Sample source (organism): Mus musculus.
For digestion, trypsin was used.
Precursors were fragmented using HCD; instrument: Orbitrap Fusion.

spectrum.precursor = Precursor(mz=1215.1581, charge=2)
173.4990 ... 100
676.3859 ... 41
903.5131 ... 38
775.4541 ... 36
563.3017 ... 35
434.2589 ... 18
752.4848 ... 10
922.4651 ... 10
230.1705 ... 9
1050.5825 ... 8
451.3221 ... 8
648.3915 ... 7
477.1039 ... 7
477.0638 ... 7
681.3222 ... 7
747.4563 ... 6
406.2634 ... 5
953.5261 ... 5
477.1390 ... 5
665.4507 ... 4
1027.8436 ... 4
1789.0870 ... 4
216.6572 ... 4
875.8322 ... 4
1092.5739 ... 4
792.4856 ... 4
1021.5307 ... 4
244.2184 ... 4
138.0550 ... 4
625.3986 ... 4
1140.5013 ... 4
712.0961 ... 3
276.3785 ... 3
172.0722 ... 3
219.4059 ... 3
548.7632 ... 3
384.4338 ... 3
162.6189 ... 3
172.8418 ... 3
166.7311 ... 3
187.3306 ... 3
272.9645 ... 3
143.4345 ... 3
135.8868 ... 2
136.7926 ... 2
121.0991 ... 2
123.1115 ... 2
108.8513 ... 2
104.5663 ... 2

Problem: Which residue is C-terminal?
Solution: Lysine, symbol K.

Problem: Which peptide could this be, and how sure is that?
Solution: [TMTpro]-EC[Carbamidomethyl]SLQVAEDELVSTLK[TMTpro] 0.99

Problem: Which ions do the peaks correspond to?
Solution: 406.2634: a1, 434.2589: b1, 451.3221: y1, 665.4507: y3, 681.3222: b3, 752.4848: y4, 922.4651: b5, 1021.5307: b6, 1092.5739: b7